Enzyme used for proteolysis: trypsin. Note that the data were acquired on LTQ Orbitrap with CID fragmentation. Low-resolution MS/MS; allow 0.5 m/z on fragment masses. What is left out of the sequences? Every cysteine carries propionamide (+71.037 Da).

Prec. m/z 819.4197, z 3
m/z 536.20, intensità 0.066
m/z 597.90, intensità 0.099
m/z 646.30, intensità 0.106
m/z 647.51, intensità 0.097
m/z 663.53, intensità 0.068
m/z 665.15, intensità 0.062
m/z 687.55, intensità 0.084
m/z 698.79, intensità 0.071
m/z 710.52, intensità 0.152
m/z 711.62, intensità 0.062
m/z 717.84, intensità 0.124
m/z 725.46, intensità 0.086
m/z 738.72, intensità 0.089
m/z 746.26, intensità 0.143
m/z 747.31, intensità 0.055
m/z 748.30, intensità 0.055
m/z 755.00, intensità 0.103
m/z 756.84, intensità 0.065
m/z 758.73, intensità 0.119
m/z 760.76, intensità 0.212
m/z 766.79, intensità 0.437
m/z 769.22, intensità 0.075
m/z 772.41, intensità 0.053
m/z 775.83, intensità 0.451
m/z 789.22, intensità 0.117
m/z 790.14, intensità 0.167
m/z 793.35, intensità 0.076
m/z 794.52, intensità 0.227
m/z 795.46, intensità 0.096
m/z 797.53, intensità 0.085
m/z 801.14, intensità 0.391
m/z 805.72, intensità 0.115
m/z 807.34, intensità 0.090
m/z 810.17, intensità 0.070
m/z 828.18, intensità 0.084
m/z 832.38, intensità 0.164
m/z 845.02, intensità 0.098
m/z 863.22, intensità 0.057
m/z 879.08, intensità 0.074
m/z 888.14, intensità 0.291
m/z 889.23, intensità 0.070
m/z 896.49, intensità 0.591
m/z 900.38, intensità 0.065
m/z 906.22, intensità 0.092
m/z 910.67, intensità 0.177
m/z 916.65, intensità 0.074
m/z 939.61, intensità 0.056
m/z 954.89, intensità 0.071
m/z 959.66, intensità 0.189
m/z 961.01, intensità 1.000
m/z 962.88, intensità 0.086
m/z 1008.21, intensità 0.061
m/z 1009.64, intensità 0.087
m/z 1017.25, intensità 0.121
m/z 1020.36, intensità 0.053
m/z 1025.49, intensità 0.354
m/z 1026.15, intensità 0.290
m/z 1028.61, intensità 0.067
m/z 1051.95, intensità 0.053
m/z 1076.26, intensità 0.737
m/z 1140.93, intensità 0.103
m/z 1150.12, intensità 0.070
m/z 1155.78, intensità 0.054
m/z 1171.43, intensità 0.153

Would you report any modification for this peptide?
No, none.

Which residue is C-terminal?
Lysine, i.e. K.

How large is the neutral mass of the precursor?
Take the m/z, subtract 1.00728, multiply what remains by 3, and you get 2455.237 Da.

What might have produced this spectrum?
{"ASFTEEQLMQNMTTLLETIKK": "confident"}

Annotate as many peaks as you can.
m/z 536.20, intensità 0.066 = b5
m/z 597.90, intensità 0.099 = n/a
m/z 646.30, intensità 0.106 = y11^2
m/z 647.51, intensità 0.097 = n/a
m/z 663.53, intensità 0.068 = n/a
m/z 665.15, intensità 0.062 = b6
m/z 687.55, intensità 0.084 = n/a
m/z 698.79, intensità 0.071 = n/a
m/z 710.52, intensità 0.152 = y12^2
m/z 711.62, intensità 0.062 = n/a
m/z 717.84, intensità 0.124 = y18^3
m/z 725.46, intensità 0.086 = n/a
m/z 738.72, intensità 0.089 = n/a
m/z 746.26, intensità 0.143 = n/a
m/z 747.31, intensità 0.055 = n/a
m/z 748.30, intensità 0.055 = n/a
m/z 755.00, intensità 0.103 = n/a
m/z 756.84, intensità 0.065 = n/a
m/z 758.73, intensità 0.119 = n/a
m/z 760.76, intensità 0.212 = n/a
m/z 766.79, intensità 0.437 = y19^3
m/z 769.22, intensità 0.075 = n/a
m/z 772.41, intensità 0.053 = n/a
m/z 775.83, intensità 0.451 = y13^2
m/z 789.22, intensità 0.117 = n/a
m/z 790.14, intensità 0.167 = n/a
m/z 793.35, intensità 0.076 = b7
m/z 794.52, intensità 0.227 = n/a
m/z 795.46, intensità 0.096 = n/a
m/z 797.53, intensità 0.085 = n/a
m/z 801.14, intensità 0.391 = n/a
m/z 805.72, intensità 0.115 = n/a
m/z 807.34, intensità 0.090 = b14^2
m/z 810.17, intensità 0.070 = n/a
m/z 828.18, intensità 0.084 = n/a
m/z 832.38, intensità 0.164 = y14^2
m/z 845.02, intensità 0.098 = n/a
m/z 863.22, intensità 0.057 = n/a
m/z 879.08, intensità 0.074 = n/a
m/z 888.14, intensità 0.291 = n/a
m/z 889.23, intensità 0.070 = n/a
m/z 896.49, intensità 0.591 = y15^2
m/z 900.38, intensità 0.065 = n/a
m/z 906.22, intensità 0.092 = n/a
m/z 910.67, intensità 0.177 = n/a
m/z 916.65, intensità 0.074 = n/a
m/z 939.61, intensità 0.056 = n/a
m/z 954.89, intensità 0.071 = n/a
m/z 959.66, intensità 0.189 = n/a
m/z 961.01, intensità 1.000 = y16^2
m/z 962.88, intensità 0.086 = n/a
m/z 1008.21, intensità 0.061 = n/a
m/z 1009.64, intensità 0.087 = n/a
m/z 1017.25, intensità 0.121 = n/a
m/z 1020.36, intensità 0.053 = b9-NH3
m/z 1025.49, intensità 0.354 = y17^2
m/z 1026.15, intensità 0.290 = n/a
m/z 1028.61, intensità 0.067 = y9-H2O
m/z 1051.95, intensità 0.053 = n/a
m/z 1076.26, intensità 0.737 = y18^2
m/z 1140.93, intensità 0.103 = n/a
m/z 1150.12, intensità 0.070 = n/a
m/z 1155.78, intensità 0.054 = b20^2
m/z 1171.43, intensità 0.153 = n/a